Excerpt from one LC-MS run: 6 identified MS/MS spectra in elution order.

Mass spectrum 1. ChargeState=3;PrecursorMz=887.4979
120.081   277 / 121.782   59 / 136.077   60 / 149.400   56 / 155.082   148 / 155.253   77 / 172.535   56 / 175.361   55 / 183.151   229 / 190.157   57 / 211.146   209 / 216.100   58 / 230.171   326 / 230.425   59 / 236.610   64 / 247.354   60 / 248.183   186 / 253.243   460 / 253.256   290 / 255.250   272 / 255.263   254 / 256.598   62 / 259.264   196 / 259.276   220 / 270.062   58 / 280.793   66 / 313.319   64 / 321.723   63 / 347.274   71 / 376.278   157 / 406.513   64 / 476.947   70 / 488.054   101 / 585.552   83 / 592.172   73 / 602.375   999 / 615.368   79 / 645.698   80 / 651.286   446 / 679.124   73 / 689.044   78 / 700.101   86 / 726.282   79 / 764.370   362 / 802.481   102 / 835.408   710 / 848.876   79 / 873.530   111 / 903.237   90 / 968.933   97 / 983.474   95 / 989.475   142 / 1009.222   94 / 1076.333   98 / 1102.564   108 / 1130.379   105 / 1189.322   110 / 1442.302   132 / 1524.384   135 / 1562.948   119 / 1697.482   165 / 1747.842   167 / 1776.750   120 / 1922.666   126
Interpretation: [+229.1629]-C[+57.0215]C[+57.0215]TIAPGLFNTPLLASLPEK[+229.1629] (very likely)
Residues whose order the peaks leave open: C1-T3, P6-G7, F9-L14, A15-L17, P18-E19
Peak assignments:
120.081   277 <immonium F> / 121.782   59 <?> / 136.077   60 <?> / 149.400   56 <?> / 155.082   148 <?> / 155.253   77 <?> / 172.535   56 <?> / 175.361   55 <?> / 183.151   229 <?> / 190.157   57 <?> / 211.146   209 <?> / 216.100   58 <?> / 230.171   326 <whole tag> / 230.425   59 <?> / 236.610   64 <?> / 247.354   60 <?> / 248.183   186 <?> / 253.243   460 <?> / 253.256   290 <?> / 255.250   272 <?> / 255.263   254 <?> / 256.598   62 <?> / 259.264   196 <?> / 259.276   220 <?> / 270.062   58 <?> / 280.793   66 <?> / 313.319   64 <?> / 321.723   63 <?> / 347.274   71 <?> / 376.278   157 <y1+> / 406.513   64 <?> / 476.947   70 <?> / 488.054   101 <?> / 585.552   83 <?> / 592.172   73 <?> / 602.375   999 <y3+> / 615.368   79 <?> / 645.698   80 <?> / 651.286   446 <b3+> / 679.124   73 <?> / 689.044   78 <?> / 700.101   86 <?> / 726.282   79 <?> / 764.370   362 <b4+> / 802.481   102 <?> / 835.408   710 <b5+> / 848.876   79 <?> / 873.530   111 <y6+> / 903.237   90 <?> / 968.933   97 <?> / 983.474   95 <?> / 989.475   142 <b7+> / 1009.222   94 <?> / 1076.333   98 <?> / 1102.564   108 <b8+> / 1130.379   105 <?> / 1189.322   110 <?> / 1442.302   132 <?> / 1524.384   135 <?> / 1562.948   119 <?> / 1697.482   165 <?> / 1747.842   167 <?> / 1776.750   120 <?> / 1922.666   126 <?>

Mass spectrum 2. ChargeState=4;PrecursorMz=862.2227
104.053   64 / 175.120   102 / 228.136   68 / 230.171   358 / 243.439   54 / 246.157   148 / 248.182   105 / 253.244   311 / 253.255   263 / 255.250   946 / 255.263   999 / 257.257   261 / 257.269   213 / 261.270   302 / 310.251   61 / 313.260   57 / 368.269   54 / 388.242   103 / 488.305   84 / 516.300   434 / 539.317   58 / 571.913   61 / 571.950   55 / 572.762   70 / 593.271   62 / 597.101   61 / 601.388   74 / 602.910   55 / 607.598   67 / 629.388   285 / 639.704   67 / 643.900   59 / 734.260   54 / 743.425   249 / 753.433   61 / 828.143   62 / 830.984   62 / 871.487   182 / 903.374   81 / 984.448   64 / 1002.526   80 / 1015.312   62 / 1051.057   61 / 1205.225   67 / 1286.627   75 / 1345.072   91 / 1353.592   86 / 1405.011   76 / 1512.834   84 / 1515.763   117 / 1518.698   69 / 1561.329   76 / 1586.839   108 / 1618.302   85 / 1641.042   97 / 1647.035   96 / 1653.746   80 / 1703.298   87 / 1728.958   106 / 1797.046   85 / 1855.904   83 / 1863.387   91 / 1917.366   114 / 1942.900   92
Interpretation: [+229.1629]-GTQLNQMMIDVLK[+229.1629]DTTTK[+229.1629]FMSEAR (very likely)
Residues whose order the peaks leave open: G1-T2, M8-K13, D14-F19, M20-E22
Peak assignments:
104.053   64 <immonium M> / 175.120   102 <y1+> / 228.136   68 <?> / 230.171   358 <whole tag> / 243.439   54 <?> / 246.157   148 <y2+> / 248.182   105 <?> / 253.244   311 <?> / 253.255   263 <?> / 255.250   946 <?> / 255.263   999 <?> / 257.257   261 <?> / 257.269   213 <?> / 261.270   302 <?> / 310.251   61 <?> / 313.260   57 <?> / 368.269   54 <?> / 388.242   103 <b2+> / 488.305   84 <a3+> / 516.300   434 <b3+> / 539.317   58 <?> / 571.913   61 <?> / 571.950   55 <?> / 572.762   70 <?> / 593.271   62 <y5+> / 597.101   61 <?> / 601.388   74 <a4+> / 602.910   55 <?> / 607.598   67 <?> / 629.388   285 <b4+> / 639.704   67 <?> / 643.900   59 <?> / 734.260   54 <?> / 743.425   249 <b5+> / 753.433   61 <?> / 828.143   62 <?> / 830.984   62 <?> / 871.487   182 <b6+> / 903.374   81 <?> / 984.448   64 <?> / 1002.526   80 <b7+> / 1015.312   62 <?> / 1051.057   61 <?> / 1205.225   67 <?> / 1286.627   75 <?> / 1345.072   91 <?> / 1353.592   86 <?> / 1405.011   76 <?> / 1512.834   84 <?> / 1515.763   117 <y11+> / 1518.698   69 <?> / 1561.329   76 <?> / 1586.839   108 <?> / 1618.302   85 <?> / 1641.042   97 <?> / 1647.035   96 <?> / 1653.746   80 <?> / 1703.298   87 <?> / 1728.958   106 <?> / 1797.046   85 <?> / 1855.904   83 <?> / 1863.387   91 <?> / 1917.366   114 <?> / 1942.900   92 <?>

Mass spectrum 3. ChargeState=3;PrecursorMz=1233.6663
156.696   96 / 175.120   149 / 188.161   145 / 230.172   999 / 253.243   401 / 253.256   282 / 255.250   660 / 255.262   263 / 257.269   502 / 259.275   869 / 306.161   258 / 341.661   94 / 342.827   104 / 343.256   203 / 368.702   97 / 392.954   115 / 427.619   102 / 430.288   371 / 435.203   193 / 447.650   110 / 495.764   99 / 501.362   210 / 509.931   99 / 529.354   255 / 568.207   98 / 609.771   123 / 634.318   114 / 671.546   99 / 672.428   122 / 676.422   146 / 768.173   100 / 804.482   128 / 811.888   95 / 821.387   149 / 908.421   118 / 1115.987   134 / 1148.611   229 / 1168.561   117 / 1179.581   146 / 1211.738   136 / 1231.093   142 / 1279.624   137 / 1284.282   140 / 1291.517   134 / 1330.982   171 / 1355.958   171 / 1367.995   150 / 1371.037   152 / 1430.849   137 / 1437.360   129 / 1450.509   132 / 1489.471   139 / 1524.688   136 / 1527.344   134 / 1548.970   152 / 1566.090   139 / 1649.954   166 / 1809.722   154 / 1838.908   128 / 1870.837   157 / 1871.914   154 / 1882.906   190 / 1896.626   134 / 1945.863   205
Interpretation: [+229.1629]-LSVFQQTDK[+229.1629]PITPGSAGMTLFLSGITDEMR (very likely)
Residues whose order the peaks leave open: Q6-D8, K9-T12, P13-L20, F21-L22, G24-D27
Peak assignments:
156.696   96 <?> / 175.120   149 <y1+> / 188.161   145 <?> / 230.172   999 <whole tag> / 253.243   401 <?> / 253.256   282 <?> / 255.250   660 <?> / 255.262   263 <?> / 257.269   502 <?> / 259.275   869 <?> / 306.161   258 <y2+> / 341.661   94 <?> / 342.827   104 <?> / 343.256   203 <b1+> / 368.702   97 <?> / 392.954   115 <?> / 427.619   102 <?> / 430.288   371 <b2+> / 435.203   193 <y3+> / 447.650   110 <?> / 495.764   99 <?> / 501.362   210 <a3+> / 509.931   99 <?> / 529.354   255 <b3+> / 568.207   98 <?> / 609.771   123 <?> / 634.318   114 <?> / 671.546   99 <?> / 672.428   122 <?> / 676.422   146 <b4+> / 768.173   100 <?> / 804.482   128 <b5+> / 811.888   95 <?> / 821.387   149 <y7+> / 908.421   118 <y8+> / 1115.987   134 <?> / 1148.611   229 <b8+> / 1168.561   117 <y10+> / 1179.581   146 <?> / 1211.738   136 <?> / 1231.093   142 <?> / 1279.624   137 <?> / 1284.282   140 <?> / 1291.517   134 <?> / 1330.982   171 <?> / 1355.958   171 <?> / 1367.995   150 <?> / 1371.037   152 <?> / 1430.849   137 <?> / 1437.360   129 <?> / 1450.509   132 <?> / 1489.471   139 <?> / 1524.688   136 <?> / 1527.344   134 <?> / 1548.970   152 <?> / 1566.090   139 <?> / 1649.954   166 <?> / 1809.722   154 <?> / 1838.908   128 <?> / 1870.837   157 <?> / 1871.914   154 <?> / 1882.906   190 <y18+> / 1896.626   134 <?> / 1945.863   205 <?>

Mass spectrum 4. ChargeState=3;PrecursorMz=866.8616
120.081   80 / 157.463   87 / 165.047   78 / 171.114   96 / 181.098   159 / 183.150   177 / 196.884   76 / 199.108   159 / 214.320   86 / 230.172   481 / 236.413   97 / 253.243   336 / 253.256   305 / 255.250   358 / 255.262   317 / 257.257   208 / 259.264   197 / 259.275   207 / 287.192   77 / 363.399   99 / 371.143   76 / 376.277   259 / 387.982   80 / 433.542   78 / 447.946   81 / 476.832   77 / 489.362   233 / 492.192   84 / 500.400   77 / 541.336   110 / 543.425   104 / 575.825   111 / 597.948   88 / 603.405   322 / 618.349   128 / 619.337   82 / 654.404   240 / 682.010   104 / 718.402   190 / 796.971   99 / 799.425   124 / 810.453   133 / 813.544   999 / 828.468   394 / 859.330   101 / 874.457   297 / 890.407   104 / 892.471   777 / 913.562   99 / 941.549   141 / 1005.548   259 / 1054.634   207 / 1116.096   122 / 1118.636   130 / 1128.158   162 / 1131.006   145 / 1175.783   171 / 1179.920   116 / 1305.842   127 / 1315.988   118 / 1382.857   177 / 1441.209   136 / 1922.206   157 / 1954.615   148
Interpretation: [+229.1629]-M[+15.9949]LLDSSIIVPTVTGLPLNLK[+229.1629] (very likely)
Residues whose order the peaks leave open: M1-D4, V9-L15, P16-L17
Peak assignments:
120.081   80 <?> / 157.463   87 <?> / 165.047   78 <?> / 171.114   96 <?> / 181.098   159 <?> / 183.150   177 <?> / 196.884   76 <?> / 199.108   159 <?> / 214.320   86 <?> / 230.172   481 <whole tag> / 236.413   97 <?> / 253.243   336 <?> / 253.256   305 <?> / 255.250   358 <?> / 255.262   317 <?> / 257.257   208 <?> / 259.264   197 <?> / 259.275   207 <?> / 287.192   77 <?> / 363.399   99 <?> / 371.143   76 <?> / 376.277   259 <y1+> / 387.982   80 <?> / 433.542   78 <?> / 447.946   81 <?> / 476.832   77 <?> / 489.362   233 <y2+> / 492.192   84 <?> / 500.400   77 <?> / 541.336   110 <?> / 543.425   104 <?> / 575.825   111 <?> / 597.948   88 <?> / 603.405   322 <y3+> / 618.349   128 <?> / 619.337   82 <?> / 654.404   240 <b4-CH4SO+> / 682.010   104 <?> / 718.402   190 <b4+> / 796.971   99 <?> / 799.425   124 <?> / 810.453   133 <?> / 813.544   999 <y5+> / 828.468   394 <b6-CH4SO+> / 859.330   101 <?> / 874.457   297 <b6-H2O+> / 890.407   104 <?> / 892.471   777 <b6+> / 913.562   99 <?> / 941.549   141 <b7-CH4SO+> / 1005.548   259 <b7+> / 1054.634   207 <b8-CH4SO+> / 1116.096   122 <?> / 1118.636   130 <b8+> / 1128.158   162 <?> / 1131.006   145 <?> / 1175.783   171 <?> / 1179.920   116 <?> / 1305.842   127 <?> / 1315.988   118 <?> / 1382.857   177 <?> / 1441.209   136 <?> / 1922.206   157 <?> / 1954.615   148 <?>

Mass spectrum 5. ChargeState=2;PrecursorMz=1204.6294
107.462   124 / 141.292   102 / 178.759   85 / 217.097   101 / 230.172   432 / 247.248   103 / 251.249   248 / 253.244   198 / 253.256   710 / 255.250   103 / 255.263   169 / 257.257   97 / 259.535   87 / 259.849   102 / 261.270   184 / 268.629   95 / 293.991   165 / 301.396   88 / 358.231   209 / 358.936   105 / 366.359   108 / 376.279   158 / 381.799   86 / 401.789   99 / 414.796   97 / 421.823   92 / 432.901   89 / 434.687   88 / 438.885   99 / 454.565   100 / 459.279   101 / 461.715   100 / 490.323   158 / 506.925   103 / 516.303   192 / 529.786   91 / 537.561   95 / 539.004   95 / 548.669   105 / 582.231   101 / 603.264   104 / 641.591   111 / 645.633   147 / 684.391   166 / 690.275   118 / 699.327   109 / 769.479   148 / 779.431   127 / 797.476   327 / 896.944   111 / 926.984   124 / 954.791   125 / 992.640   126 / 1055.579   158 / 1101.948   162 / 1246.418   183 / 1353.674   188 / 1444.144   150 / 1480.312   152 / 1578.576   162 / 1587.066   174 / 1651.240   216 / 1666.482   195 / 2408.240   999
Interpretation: [+229.1629]-QTGPALYFMDYLASMNK[+229.1629] (near certain)
Residues whose order the peaks leave open: P4-A5, Y7-D10, Y11-L12, A13-M15
Peak assignments:
107.462   124 <?> / 141.292   102 <?> / 178.759   85 <?> / 217.097   101 <?> / 230.172   432 <whole tag> / 247.248   103 <?> / 251.249   248 <?> / 253.244   198 <?> / 253.256   710 <?> / 255.250   103 <?> / 255.263   169 <?> / 257.257   97 <?> / 259.535   87 <?> / 259.849   102 <?> / 261.270   184 <?> / 268.629   95 <?> / 293.991   165 <?> / 301.396   88 <?> / 358.231   209 <b1+> / 358.936   105 <?> / 366.359   108 <?> / 376.279   158 <y1+> / 381.799   86 <?> / 401.789   99 <?> / 414.796   97 <?> / 421.823   92 <?> / 432.901   89 <?> / 434.687   88 <?> / 438.885   99 <?> / 454.565   100 <?> / 459.279   101 <b2+> / 461.715   100 <?> / 490.323   158 <y2+> / 506.925   103 <?> / 516.303   192 <b3+> / 529.786   91 <?> / 537.561   95 <?> / 539.004   95 <?> / 548.669   105 <?> / 582.231   101 <?> / 603.264   104 <?> / 641.591   111 <?> / 645.633   147 <?> / 684.391   166 <b5+> / 690.275   118 <?> / 699.327   109 <?> / 769.479   148 <a6+> / 779.431   127 <y5+> / 797.476   327 <b6+> / 896.944   111 <?> / 926.984   124 <?> / 954.791   125 <?> / 992.640   126 <?> / 1055.579   158 <y7+> / 1101.948   162 <?> / 1246.418   183 <?> / 1353.674   188 <b10+> / 1444.144   150 <?> / 1480.312   152 <?> / 1578.576   162 <?> / 1587.066   174 <?> / 1651.240   216 <?> / 1666.482   195 <?> / 2408.240   999 <p+>

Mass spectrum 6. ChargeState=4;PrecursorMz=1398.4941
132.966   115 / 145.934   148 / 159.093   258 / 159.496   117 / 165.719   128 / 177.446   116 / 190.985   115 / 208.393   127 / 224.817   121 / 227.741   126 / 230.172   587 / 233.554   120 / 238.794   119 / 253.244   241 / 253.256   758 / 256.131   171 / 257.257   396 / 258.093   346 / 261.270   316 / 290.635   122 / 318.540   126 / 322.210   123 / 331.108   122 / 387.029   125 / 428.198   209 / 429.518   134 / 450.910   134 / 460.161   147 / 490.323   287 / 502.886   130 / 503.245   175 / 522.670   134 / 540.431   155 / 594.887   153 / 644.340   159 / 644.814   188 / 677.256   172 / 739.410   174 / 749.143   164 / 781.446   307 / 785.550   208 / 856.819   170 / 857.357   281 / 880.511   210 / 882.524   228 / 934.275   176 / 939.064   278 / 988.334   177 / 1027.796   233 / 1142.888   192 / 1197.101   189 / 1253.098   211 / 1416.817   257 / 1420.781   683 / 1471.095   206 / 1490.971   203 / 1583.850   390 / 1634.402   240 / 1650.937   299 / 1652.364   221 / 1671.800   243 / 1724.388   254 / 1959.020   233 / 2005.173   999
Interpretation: [+229.1629]-GK[+229.1629]NDK[+229.1629]DASFILQWINFGDNEILPASC[+57.0215]TWVYPC[+57.0215]LGIVQYNK[+229.1629] (very likely)
Residues whose order the peaks leave open: G1-A7, S8-F9, W13-V29, P31-I35, Q37-Y38, N39-K40
Peak assignments:
132.966   115 <?> / 145.934   148 <?> / 159.093   258 <immonium W> / 159.496   117 <?> / 165.719   128 <?> / 177.446   116 <?> / 190.985   115 <?> / 208.393   127 <?> / 224.817   121 <?> / 227.741   126 <?> / 230.172   587 <whole tag> / 233.554   120 <?> / 238.794   119 <?> / 253.244   241 <?> / 253.256   758 <?> / 256.131   171 <int(PAS)> / 257.257   396 <?> / 258.093   346 <?> / 261.270   316 <?> / 290.635   122 <?> / 318.540   126 <?> / 322.210   123 <?> / 331.108   122 <?> / 387.029   125 <?> / 428.198   209 <int(PC[+57.0215]LG)> / 429.518   134 <?> / 450.910   134 <?> / 460.161   147 <?> / 490.323   287 <y2+> / 502.886   130 <?> / 503.245   175 <?> / 522.670   134 <?> / 540.431   155 <?> / 594.887   153 <?> / 644.340   159 <?> / 644.814   188 <?> / 677.256   172 <?> / 739.410   174 <?> / 749.143   164 <?> / 781.446   307 <y4+> / 785.550   208 <?> / 856.819   170 <?> / 857.357   281 <?> / 880.511   210 <y5+> / 882.524   228 <b10++> / 934.275   176 <?> / 939.064   278 <b11++> / 988.334   177 <?> / 1027.796   233 <?> / 1142.888   192 <?> / 1197.101   189 <?> / 1253.098   211 <?> / 1416.817   257 <b7+> / 1420.781   683 <y10+> / 1471.095   206 <?> / 1490.971   203 <?> / 1583.850   390 <y11+> / 1634.402   240 <?> / 1650.937   299 <b9+> / 1652.364   221 <?> / 1671.800   243 <?> / 1724.388   254 <?> / 1959.020   233 <?> / 2005.173   999 <b12+>

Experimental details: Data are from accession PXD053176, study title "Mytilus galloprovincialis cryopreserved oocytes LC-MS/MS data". The sample comes from Mytilus galloprovincialis. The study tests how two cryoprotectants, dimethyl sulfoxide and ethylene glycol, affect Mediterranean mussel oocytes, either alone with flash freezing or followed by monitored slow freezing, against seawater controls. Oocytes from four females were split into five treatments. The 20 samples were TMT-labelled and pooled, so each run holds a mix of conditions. Experimental condition: material: oocytes; multiplexed conditions: seawater control, DMSO 1.5 M, ethylene glycol 1.5 M, each cryoprotectant with flash freezing or monitored slow freezing; fraction: 8. Proteolysis: trypsin. Instrument of acquisition: LTQ Orbitrap Elite.